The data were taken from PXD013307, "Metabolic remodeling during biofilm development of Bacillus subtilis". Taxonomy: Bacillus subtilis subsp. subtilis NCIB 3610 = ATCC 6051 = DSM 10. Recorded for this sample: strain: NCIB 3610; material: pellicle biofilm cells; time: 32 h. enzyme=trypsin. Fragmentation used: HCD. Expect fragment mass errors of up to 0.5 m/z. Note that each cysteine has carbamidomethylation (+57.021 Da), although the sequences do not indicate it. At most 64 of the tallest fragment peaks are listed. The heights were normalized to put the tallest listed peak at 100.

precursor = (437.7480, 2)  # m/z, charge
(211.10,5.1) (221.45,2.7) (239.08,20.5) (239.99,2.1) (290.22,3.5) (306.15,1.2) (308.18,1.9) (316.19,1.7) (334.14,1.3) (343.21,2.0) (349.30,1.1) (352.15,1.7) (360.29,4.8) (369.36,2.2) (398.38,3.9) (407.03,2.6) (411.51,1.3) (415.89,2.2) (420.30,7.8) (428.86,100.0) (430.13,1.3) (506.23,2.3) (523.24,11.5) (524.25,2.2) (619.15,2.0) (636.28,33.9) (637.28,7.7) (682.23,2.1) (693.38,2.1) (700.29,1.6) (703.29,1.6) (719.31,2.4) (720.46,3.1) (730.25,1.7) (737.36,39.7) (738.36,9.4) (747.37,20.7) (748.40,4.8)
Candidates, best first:
- HTLYGKR (secure, 99%)
Mods: none
Elemental formula: C39H63N13O10
Precursor error: -0.7 ppm
Explained intensity: 75%
Cleavages seen: 4 of 6
Protein match: Small ribosomal subunit protein uS17 (rpsQ, P12874)
Order not fixed by the main ion series: Y4-K6
What each peak is:
- 523.24: y4
- 636.28: y5
- 737.36: y6
- 369.36: y6++
- 239.08: b2
- 700.29: b6
- 506.23: y4-NH3
- 719.31: y6-H2O
- 682.23: b6-H2O
- 211.10: a2
- 428.86: precursor-H2O++
- 524.25: y4 13C
- 637.28: y5 13C
- 738.36: y6 13C